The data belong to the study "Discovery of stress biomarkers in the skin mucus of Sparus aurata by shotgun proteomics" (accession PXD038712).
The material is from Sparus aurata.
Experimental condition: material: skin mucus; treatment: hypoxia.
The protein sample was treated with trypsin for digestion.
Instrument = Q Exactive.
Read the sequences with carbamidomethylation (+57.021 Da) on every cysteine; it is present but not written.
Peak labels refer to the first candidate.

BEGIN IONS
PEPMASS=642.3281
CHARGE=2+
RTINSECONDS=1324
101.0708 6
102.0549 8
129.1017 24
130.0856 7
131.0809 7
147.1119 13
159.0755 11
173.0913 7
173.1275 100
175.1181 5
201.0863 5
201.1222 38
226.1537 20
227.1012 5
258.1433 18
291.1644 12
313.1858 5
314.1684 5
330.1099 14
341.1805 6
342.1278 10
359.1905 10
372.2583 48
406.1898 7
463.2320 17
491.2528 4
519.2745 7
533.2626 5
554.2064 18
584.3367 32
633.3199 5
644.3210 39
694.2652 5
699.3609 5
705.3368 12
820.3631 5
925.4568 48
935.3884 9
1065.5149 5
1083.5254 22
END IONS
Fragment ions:
147.1119,y_1 +K
372.2583,y_3 +PK
584.3367,y_5 +PD
699.3609,y_6 +D
925.4568,y_8 +PE
463.2320,y_8²⁺
1083.5254,y_10 +GT
201.1222,b_2 +SI
258.1433,b_3 +G
359.1905,b_4 +T
129.1017,y_1-H2O
130.0856,y_1-NH3
406.1898,y_7-NH3²⁺
1065.5149,y_10-H2O
533.2626,y_10-H2O²⁺
341.1805,b_4-H2O
173.1275,a_2
633.3199,p-H2O²⁺
131.0809,GT-CO internal
159.0755,GT internal
226.1537,PK internal
227.1012,PE internal
342.1278,PED internal
554.2064,PEDPD internal
102.0549,imm E
Ranking:
  SIGTPEDPDPKK (very high, 99%)
Calculated mass: 1282.6405 Da | Precursor mass error: +0.9 ppm | Share of listed intensity explained: 78% | Bond coverage: 7 of 11 | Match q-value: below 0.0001 | From protein: Calpain 12 (capn12, A0A671VZW4) | Location: 58-69 | Neutral mass: 1282.642 Da | Residues whose order the peaks leave open: S1-I2, P5-E6, P8-D9, P10-K11